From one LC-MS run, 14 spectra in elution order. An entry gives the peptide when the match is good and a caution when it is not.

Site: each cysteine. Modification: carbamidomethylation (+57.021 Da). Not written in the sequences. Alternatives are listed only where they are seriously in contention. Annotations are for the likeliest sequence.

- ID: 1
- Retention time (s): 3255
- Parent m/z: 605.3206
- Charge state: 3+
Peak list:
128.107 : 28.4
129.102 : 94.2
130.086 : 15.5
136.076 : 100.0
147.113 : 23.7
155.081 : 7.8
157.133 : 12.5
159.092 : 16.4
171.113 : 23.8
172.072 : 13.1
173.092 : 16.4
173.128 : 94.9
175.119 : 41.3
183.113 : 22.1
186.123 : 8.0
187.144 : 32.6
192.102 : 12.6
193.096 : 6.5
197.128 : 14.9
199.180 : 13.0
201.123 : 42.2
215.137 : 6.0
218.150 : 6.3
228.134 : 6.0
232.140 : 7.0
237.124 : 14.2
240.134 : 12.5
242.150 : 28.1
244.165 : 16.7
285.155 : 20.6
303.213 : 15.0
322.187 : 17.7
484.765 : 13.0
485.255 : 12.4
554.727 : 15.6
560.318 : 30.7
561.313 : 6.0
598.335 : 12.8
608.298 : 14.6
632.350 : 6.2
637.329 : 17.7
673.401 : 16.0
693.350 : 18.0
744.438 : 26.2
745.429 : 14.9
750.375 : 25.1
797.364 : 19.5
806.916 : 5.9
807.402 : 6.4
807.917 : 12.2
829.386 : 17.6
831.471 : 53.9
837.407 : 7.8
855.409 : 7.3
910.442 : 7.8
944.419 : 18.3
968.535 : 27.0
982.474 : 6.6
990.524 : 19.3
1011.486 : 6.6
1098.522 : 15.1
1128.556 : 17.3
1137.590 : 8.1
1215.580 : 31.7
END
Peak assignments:
  175.12 y_1
  232.14 y_2
  560.32 y_5
  673.40 y_6
  744.44 y_7
  831.47 y_8
  968.54 y_9
  484.77 y_9^2+
  1128.56 y_10
  1215.58 y_11
  608.30 y_11^2+
  693.35 y_13^2+
  750.38 y_14^2+
  806.92 y_15^2+
  201.12 b_2
  982.47 b_9
  183.11 b_2-18
  173.13 a_2
  285.16 internal ING
ID: VTINGLSCHSAISQLGR as its M+1 isotope [secure]
Intensity explained: 39%
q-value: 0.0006
Stretches of unproven order: V1-T2, G5-L6, S13-L15

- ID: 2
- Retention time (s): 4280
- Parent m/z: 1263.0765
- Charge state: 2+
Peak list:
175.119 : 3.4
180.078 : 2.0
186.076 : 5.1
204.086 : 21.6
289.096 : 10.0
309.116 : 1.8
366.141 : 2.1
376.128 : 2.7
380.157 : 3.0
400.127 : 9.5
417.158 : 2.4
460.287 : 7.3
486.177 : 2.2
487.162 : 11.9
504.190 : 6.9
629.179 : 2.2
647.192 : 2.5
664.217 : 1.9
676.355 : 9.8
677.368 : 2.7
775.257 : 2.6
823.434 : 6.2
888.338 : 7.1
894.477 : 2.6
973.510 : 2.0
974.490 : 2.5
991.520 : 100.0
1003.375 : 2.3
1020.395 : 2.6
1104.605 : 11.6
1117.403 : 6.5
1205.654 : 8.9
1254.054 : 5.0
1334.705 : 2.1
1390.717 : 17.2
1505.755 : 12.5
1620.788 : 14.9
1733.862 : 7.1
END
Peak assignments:
  175.12 y_1
  460.29 y_4
  676.36 y_6
  823.43 y_7
  894.48 y_8
  991.52 y_9
  1104.61 y_10
  1205.65 y_11
  1390.72 y_13
  1505.76 y_14
  1620.79 y_15
  1733.86 y_16
  289.10 b_2
  417.16 b_3
  504.19 b_4
  664.22 b_5
  1020.40 b_8
  973.51 y_9-18
  974.49 y_9-17
  400.13 b_3-17
  486.18 b_4-18
  487.16 b_4-17
  647.19 b_5-17
  775.26 b_6-17
  888.34 b_7-17
  1003.38 b_8-17
  1117.40 b_9-18
  1254.05 parent-18^2+
  376.13 internal CQS
ID: QCQSCQLDN(+0.98)GQTIPAFSEATLR [probable]
Intensity explained: 87%
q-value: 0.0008
Stretches of unproven order: Q1-C2, G10-Q11, S17-E18, A19-L21

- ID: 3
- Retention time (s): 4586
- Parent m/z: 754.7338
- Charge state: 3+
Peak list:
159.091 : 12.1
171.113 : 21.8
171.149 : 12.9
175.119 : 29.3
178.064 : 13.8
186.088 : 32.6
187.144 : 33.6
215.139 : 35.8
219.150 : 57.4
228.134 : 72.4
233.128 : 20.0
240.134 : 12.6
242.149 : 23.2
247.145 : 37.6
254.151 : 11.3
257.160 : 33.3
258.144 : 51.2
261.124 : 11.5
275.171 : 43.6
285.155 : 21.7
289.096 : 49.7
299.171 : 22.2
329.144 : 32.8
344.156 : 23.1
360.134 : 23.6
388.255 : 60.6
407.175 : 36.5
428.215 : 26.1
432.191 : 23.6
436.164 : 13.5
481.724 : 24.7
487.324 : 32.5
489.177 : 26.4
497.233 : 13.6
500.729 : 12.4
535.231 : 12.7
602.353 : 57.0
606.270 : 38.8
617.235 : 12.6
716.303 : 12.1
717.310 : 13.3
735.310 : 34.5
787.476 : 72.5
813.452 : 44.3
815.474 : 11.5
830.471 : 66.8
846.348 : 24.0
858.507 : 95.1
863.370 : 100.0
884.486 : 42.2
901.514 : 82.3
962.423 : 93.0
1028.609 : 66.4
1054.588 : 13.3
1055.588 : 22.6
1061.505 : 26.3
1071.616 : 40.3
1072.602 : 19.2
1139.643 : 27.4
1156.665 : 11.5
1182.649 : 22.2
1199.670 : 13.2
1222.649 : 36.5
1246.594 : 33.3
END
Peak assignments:
  275.17 y_2
  388.26 y_3
  247.15 b_2
  407.18 b_3
  535.23 b_4
  606.27 b_5
  735.31 b_6
  863.37 b_7
  257.16 y_2-18
  258.14 y_2-17
  717.31 b_6-18
  846.35 b_7-17
  219.15 a_2
  329.14 internal QAE
  360.13 internal CQA
  428.22 internal KPDS
  436.16 internal FCQ
  489.18 internal CQAE
ID: VFCQAEQIVTGLVKPDSLQK as its M+2 isotope [favoured] or VFCQAEQ(+0.98)IVTGLVKPDSLQK as its M+1 isotope [outside chance]
Either deamidation, or the instrument picked a heavier isotope.

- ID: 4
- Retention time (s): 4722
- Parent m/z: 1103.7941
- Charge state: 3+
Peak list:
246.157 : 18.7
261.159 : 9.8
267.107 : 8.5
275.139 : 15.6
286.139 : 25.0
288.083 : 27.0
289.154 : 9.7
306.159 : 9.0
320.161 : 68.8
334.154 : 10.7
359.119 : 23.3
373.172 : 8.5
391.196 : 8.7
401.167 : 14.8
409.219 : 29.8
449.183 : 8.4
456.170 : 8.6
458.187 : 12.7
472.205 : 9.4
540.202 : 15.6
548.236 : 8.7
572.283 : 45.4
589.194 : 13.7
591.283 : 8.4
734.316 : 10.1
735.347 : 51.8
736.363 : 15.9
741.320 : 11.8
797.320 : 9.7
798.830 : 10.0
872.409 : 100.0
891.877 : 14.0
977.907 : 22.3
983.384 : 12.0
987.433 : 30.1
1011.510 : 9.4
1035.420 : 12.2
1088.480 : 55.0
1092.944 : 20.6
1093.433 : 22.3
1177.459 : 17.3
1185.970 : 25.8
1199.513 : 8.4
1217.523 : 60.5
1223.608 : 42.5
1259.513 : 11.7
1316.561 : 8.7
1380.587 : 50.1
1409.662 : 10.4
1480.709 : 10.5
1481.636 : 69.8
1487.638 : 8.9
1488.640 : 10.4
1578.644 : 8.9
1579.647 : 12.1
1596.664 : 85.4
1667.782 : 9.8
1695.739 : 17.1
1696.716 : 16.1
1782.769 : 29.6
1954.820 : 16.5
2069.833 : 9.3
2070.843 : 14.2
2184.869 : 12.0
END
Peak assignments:
  246.16 y_2
  409.22 y_3
  572.28 y_4
  735.35 y_5
  872.41 y_6
  987.43 y_7
  1088.48 y_8
  1217.52 y_9
  1380.59 y_10
  1481.64 y_11
  741.32 y_11^2+
  1596.66 y_12
  798.83 y_12^2+
  1695.74 y_13
  1782.77 y_14
  891.88 y_14^2+
  1954.82 y_16
  977.91 y_16^2+
  2069.83 y_17
  1035.42 y_17^2+
  2184.87 y_18
  1092.94 y_18^2+
  1185.97 y_19^2+
  1259.51 y_20^2+
  320.16 b_3
  391.20 b_4
  1199.51 y_9-18
  1578.64 y_12-18
  1579.65 y_12-17
  1177.46 y_19-17^2+
  261.16 internal LF
  286.14 internal VAD
  288.08 internal DGD
  306.16 internal FW-28
  334.15 internal FW
  359.12 internal ADGD
  401.17 internal DGDL
  449.18 internal FWD
  2070.84 y_17 iso1
ID: GYVADGDLFWDDGDSVDTYETDHYYYAR as its M+1 isotope [secure]
Intensity explained: 77%
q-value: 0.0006
Stretches of unproven order: G1-V3, D5-L8, G13-D14, A27-R28

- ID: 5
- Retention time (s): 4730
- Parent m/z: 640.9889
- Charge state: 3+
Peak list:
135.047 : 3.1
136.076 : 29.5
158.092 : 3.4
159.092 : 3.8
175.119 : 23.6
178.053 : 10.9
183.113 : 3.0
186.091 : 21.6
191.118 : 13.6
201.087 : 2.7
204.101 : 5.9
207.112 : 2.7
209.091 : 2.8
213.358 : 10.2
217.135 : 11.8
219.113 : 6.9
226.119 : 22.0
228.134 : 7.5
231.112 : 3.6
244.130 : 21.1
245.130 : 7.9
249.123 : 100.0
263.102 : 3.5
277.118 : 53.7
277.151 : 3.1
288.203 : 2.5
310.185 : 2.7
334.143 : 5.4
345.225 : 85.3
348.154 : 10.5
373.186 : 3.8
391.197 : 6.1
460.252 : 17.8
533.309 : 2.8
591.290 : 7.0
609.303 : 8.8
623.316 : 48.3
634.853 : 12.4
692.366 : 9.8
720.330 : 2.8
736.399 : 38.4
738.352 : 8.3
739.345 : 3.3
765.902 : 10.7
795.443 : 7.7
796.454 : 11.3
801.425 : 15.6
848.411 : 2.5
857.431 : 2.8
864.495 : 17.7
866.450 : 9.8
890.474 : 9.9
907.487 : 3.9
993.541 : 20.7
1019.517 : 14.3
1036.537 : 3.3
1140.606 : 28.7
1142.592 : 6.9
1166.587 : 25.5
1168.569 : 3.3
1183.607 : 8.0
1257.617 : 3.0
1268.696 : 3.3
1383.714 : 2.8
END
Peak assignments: -
ID: unassigned

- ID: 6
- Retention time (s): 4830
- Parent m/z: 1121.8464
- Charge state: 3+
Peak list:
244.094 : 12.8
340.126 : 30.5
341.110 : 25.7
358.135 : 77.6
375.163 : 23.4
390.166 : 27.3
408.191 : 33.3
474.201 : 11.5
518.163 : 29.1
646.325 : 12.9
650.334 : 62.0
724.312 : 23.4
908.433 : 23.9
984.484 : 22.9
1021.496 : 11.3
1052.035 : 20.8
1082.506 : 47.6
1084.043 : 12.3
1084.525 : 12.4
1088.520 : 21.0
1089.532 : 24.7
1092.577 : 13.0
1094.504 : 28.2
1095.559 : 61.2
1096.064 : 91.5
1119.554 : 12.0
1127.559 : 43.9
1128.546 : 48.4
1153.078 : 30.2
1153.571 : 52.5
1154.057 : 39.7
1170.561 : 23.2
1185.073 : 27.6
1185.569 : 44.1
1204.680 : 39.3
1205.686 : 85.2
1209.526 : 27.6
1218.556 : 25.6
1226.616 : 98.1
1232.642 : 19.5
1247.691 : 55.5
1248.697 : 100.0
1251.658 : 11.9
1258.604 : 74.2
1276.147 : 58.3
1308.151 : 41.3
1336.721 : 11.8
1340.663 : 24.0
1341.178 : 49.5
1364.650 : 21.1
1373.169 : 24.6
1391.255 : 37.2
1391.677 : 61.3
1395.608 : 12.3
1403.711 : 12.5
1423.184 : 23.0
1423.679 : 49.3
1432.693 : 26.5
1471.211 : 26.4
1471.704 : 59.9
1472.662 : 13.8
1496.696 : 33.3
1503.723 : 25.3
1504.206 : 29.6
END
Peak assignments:
  646.33 y_5
  1496.70 y_12
  1084.04 y_18^2+
  1127.56 y_19^2+
  1185.07 y_20^2+
  1258.60 y_21^2+
  1308.15 y_22^2+
  1423.18 y_24^2+
  358.14 b_3
  518.16 b_4
  1432.69 y_12-64
  1095.56 y_19-64^2+
  1153.08 y_20-64^2+
  1276.15 y_22-64^2+
  340.13 b_3-18
  341.11 b_3-17
  1096.06 y_19-64^2+ iso1
  1153.57 y_20-64^2+ iso1
  1185.57 y_20^2+ iso1
  1423.68 y_24^2+ iso1
ID: NDQCTEVFDSSLSNLRPCFLM(+15.99)VSPNPYR as its M+1 isotope [probable]
Intensity explained: 37%
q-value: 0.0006
Stretches of unproven order: N1-Q3, T5-E6, S11-R16, P17-S23, P24-R28

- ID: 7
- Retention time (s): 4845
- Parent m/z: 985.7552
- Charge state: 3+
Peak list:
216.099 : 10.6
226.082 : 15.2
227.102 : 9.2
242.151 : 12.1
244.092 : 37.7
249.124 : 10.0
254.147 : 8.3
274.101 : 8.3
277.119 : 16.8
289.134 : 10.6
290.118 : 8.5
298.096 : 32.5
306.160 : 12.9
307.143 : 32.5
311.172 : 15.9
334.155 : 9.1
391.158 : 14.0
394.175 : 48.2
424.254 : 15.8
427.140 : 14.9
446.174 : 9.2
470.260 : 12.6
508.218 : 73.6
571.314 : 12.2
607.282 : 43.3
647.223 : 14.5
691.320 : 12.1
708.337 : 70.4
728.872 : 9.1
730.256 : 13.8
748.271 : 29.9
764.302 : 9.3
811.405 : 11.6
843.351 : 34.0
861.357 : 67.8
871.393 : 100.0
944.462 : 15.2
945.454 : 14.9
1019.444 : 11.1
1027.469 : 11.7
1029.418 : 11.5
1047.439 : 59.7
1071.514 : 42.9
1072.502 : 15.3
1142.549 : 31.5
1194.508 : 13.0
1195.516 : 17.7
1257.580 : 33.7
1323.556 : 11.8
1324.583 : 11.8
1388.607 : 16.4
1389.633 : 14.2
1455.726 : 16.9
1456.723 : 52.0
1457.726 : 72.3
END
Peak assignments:
  307.14 y_2
  394.18 y_3
  508.22 y_4
  607.28 y_5
  708.34 y_6
  871.39 y_7
  1071.51 y_9
  1142.55 y_10
  1257.58 y_11
  1388.61 y_12
  298.10 b_2
  427.14 b_3
  647.22 b_5
  748.27 b_6
  861.36 b_7
  1047.44 b_8
  1194.51 b_9
  1323.56 b_10
  289.13 y_2-18
  290.12 y_2-17
  730.26 b_6-18
  843.35 b_7-18
  1029.42 b_8-18
  1019.44 a_8
  216.10 internal EN-28
  226.08 internal EN-18
  244.09 internal EN
  249.12 internal FE-28
  274.10 internal DAS
  277.12 internal FE
  306.16 internal WF-28
  334.16 internal WF
  391.16 internal FEN
  1195.52 b_9 iso1
ID: CHEGYTLWFENEMDASLYTVNSCK as its M+1 isotope [secure]
Intensity explained: 73%
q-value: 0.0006
Stretches of unproven order: C1-H2, G4-Y5, N11-E12, S16-L17, C23-K24

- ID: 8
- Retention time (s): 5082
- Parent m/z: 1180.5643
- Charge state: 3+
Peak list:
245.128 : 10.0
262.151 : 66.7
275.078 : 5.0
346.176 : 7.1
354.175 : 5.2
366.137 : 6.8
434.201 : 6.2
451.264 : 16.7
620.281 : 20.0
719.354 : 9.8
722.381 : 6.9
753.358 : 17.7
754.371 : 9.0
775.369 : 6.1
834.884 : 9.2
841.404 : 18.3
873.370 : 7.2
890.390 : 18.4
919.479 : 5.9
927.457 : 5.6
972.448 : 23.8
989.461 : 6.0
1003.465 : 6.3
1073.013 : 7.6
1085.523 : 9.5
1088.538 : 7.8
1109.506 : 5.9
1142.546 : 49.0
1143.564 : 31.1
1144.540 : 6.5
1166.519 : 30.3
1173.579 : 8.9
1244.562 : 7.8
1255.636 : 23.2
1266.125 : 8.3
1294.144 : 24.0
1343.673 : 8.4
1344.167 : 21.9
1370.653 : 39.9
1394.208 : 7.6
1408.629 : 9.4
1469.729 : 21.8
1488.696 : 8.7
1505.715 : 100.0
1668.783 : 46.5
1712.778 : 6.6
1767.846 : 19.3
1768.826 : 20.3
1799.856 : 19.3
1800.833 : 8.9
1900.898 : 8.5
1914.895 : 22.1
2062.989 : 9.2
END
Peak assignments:
  262.15 y_2
  434.20 y_4
  620.28 y_5
  719.35 y_6
  1109.51 y_9
  1166.52 y_10
  1505.72 y_13
  753.36 y_13^2+
  1668.78 y_14
  834.88 y_14^2+
  1767.85 y_15
  1914.90 y_16
  1294.14 y_23^2+
  1343.67 y_24^2+
  1394.21 y_25^2+
  1142.55 y_31^3+
  245.13 y_2-17
  1488.70 y_13-17
  354.18 b_4-18
  1344.17 y_24^2+ iso1
ID: INSGGCYTVGGQGLLFFVYPNKGNFEVWGDSR as its M+1 isotope [uncertain] or IN(+0.98)SGGCYTVGGQGLLFFVYPNKGNFEVWGDSR [outside chance]
Either deamidation, or the instrument picked a heavier isotope.

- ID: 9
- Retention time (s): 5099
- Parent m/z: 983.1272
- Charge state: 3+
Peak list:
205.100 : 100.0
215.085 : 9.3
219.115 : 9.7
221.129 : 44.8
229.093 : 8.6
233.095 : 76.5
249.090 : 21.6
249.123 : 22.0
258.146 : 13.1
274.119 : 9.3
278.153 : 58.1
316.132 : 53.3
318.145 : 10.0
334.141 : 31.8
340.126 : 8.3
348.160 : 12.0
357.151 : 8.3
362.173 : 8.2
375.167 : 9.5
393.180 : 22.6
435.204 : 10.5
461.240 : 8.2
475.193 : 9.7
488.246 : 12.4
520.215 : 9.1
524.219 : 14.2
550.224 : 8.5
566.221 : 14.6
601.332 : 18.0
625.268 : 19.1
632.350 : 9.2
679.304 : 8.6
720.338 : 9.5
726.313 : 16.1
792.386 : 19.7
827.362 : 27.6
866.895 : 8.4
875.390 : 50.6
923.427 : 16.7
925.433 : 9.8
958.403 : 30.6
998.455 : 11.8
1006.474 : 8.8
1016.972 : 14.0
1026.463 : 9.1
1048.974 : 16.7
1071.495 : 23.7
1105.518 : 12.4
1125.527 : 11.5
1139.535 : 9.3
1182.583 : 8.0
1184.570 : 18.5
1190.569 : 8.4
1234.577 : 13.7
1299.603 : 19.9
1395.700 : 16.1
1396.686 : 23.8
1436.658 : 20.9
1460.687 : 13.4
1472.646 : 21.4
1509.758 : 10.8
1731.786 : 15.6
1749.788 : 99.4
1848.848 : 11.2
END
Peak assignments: -
ID: no confident match

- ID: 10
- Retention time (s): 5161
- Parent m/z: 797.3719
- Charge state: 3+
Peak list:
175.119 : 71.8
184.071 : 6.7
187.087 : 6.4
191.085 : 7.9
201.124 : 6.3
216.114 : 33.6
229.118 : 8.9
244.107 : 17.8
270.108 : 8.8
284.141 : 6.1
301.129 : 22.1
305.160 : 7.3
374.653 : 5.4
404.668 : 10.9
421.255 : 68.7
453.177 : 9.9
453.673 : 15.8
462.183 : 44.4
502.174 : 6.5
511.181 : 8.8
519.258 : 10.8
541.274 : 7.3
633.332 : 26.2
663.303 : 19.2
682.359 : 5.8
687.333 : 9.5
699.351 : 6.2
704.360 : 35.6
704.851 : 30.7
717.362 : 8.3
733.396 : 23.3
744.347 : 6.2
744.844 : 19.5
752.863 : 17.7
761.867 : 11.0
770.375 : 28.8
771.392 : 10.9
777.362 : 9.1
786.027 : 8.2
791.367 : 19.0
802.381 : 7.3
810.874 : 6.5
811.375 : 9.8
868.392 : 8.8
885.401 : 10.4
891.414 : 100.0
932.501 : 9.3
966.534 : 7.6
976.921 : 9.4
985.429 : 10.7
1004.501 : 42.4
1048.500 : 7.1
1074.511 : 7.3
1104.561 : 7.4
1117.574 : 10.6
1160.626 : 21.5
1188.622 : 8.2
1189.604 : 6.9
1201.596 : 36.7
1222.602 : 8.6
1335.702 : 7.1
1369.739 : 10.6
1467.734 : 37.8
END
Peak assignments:
  175.12 y_1
  421.26 y_3
  699.35 y_5
  770.38 y_6
  462.18 y_7^2+
  244.11 b_2
  301.13 b_3
  966.53 b_8
  1467.73 b_13
  810.87 b_14^2+
  985.43 b_17^2+
  305.16 y_2-17
  519.26 y_4-17
  453.18 y_7-18^2+
  453.67 y_7-17^2+
  511.18 y_8-17^2+
  1335.70 b_12-17
  976.92 b_17-17^2+
  216.11 a_2
  791.37 parent-18^3+
  284.14 internal PW
  811.38 b_14^2+ iso1
ID: GWGIIRPWPFAADDAYDVFR with a calcium ion in place of two protons (+37.947 Da) (unlocalised) [uncertain]

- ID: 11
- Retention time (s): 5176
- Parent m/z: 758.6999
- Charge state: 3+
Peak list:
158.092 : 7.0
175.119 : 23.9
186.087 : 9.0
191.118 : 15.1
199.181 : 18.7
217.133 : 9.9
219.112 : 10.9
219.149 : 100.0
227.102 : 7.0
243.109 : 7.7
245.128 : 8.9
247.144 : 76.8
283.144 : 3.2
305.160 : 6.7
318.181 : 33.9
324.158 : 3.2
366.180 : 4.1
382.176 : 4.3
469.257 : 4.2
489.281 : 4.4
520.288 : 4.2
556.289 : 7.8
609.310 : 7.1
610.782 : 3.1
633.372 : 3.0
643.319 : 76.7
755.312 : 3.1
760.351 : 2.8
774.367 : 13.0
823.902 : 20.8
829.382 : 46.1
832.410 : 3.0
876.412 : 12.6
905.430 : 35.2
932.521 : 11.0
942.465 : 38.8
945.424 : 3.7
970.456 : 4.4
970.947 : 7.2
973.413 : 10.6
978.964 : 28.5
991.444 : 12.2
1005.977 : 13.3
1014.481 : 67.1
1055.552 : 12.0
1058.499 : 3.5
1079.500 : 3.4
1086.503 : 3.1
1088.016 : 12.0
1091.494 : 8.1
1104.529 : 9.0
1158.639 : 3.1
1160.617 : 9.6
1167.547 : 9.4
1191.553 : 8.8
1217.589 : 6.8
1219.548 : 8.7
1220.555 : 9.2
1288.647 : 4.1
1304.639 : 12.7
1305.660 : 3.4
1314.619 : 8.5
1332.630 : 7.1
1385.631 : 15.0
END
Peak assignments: -
ID: no peptide assigned

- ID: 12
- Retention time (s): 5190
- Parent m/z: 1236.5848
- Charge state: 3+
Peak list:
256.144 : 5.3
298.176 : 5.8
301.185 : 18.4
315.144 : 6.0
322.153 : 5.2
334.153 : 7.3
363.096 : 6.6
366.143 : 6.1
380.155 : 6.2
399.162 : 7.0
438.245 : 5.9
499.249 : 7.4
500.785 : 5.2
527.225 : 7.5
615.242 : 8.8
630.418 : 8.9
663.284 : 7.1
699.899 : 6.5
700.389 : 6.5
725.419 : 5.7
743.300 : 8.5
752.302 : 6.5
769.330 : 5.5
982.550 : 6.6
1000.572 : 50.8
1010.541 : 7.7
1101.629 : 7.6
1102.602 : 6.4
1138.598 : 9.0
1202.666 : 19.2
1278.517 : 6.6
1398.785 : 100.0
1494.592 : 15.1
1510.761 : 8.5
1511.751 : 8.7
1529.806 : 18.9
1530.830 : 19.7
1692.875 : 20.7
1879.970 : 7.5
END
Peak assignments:
  630.42 y_5
  1000.57 y_9
  500.79 y_9^2+
  1101.63 y_10
  1202.67 y_11
  1398.79 y_13
  699.90 y_13^2+
  1529.81 y_14
  1692.88 y_15
  615.24 b_5
  743.30 b_6
  1494.59 b_12
  982.55 y_9-18
  298.18 internal PVT
  315.14 internal WQ
  334.15 internal WF
  499.25 internal PTGDK
  527.23 internal PDWQ
  769.33 internal PDWQNQ
ID: TDPDWQNQMSYQWFWYMPVTTPTGDKIIEK as its M+2 isotope [probable]
Intensity explained: 66%
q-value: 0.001
Stretches of unproven order: T1-W5, N7-Q12, W13-W15, P18-V19, P22-D25, K26-K30

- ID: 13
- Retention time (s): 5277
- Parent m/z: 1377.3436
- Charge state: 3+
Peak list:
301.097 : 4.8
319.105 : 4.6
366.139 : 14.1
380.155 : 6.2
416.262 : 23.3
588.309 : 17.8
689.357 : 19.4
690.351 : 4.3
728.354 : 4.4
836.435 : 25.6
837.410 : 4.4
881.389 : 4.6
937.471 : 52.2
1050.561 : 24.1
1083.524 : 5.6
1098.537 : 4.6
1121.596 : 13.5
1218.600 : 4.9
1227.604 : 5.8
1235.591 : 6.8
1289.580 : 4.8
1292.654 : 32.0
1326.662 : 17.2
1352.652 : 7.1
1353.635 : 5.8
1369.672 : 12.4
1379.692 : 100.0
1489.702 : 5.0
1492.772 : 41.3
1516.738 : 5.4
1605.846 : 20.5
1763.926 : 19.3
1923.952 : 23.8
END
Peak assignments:
  416.26 y_3
  588.31 y_5
  1098.54 b_9
  1227.60 b_10
  1326.66 b_11
  1218.60 y_23-18^2+
ID: DKPKTDNWLEVYNAETSNICGTLISGNALTFSGDQLR as its M+2 isotope [uncertain]

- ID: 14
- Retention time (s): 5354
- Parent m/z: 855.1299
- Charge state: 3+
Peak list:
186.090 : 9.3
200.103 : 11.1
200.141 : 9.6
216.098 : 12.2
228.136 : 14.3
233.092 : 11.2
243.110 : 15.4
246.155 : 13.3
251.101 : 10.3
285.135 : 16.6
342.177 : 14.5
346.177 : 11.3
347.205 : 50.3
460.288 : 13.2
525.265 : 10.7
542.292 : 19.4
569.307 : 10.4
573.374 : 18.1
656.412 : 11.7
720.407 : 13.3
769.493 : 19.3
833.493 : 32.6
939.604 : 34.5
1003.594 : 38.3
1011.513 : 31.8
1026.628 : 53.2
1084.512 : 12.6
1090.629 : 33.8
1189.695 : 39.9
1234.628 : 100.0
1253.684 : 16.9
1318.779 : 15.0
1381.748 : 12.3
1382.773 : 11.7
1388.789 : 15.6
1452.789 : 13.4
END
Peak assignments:
  246.16 y_2
  347.21 y_3
  460.29 y_4
  573.37 y_5
  720.41 y_6
  833.49 y_7
  1003.59 y_9
  1090.63 y_10
  1253.68 y_11
  1381.75 y_12
  1452.79 y_13
  542.29 b_5
  1011.51 b_9
  656.41 y_6-64
  769.49 y_7-64
  939.60 y_9-64
  1026.63 y_10-64
  1189.70 y_11-64
  1388.79 y_13-64
  525.27 b_5-17
  200.10 internal AQ
  200.14 internal NI-28
  216.10 internal NT
  228.14 internal NI
  233.09 internal YS-18
  243.11 internal NQ
  251.10 internal YS
  342.18 internal NIN
ID: VNTNININQVAQYSGILM(+15.99)LITAR as its M+1 isotope [secure]
Intensity explained: 76%
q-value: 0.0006
Stretches of unproven order: V1-I5, N6-Q9, G15-I16, A22-R23

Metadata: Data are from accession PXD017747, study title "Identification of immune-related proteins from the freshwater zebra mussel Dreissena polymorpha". organism=Dreissena polymorpha. The enzyme used for digestion was trypsin. Spectrometer: Q Exactive HF.